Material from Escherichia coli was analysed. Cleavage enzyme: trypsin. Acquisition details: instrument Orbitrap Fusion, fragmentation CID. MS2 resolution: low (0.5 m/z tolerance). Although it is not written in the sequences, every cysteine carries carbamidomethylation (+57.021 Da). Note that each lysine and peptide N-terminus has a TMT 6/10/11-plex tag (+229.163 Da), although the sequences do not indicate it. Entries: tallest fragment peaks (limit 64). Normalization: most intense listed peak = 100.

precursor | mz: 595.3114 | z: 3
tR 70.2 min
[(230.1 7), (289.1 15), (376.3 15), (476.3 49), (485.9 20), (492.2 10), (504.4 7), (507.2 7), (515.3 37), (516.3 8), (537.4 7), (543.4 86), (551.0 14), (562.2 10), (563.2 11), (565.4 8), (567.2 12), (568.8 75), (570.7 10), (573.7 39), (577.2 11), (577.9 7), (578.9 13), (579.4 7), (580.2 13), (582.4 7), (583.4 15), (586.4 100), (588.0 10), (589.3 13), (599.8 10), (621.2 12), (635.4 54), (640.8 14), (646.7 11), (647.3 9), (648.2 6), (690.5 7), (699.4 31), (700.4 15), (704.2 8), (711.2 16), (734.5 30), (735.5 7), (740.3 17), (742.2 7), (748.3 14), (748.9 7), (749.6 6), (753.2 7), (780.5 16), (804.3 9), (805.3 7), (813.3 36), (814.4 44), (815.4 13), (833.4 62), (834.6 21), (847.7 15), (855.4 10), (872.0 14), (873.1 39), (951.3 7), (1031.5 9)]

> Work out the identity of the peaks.
289.1 y2+, 515.3 y4+, 586.4 y5+, 699.4 y6+, 814.4 y7+, 951.3 y8+, 476.3 y8++, 582.4 y10++, 646.7 y11++, 492.2 b2+, 621.2 b3+, 734.5 b4+, 833.4 b5+, 485.9 b6++, 543.4 b7++, 599.8 b8++, 635.4 b9++, 748.3 b11++, 589.3 parent-H2O+++, 516.3 y4+ isotope, 700.4 y6+ isotope, 735.5 b4+ isotope, 834.6 b5+ isotope

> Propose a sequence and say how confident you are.
FDEIVHDLAPENR - 0.99

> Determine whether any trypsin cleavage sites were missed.
None present.

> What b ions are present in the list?
b2, b3, b4, b5, b6, b7, b8, b9 and b11.

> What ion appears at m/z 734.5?
At m/z 734.5 the ion is b4+, which denotes the first 4 residues (FDEI), charge 1+.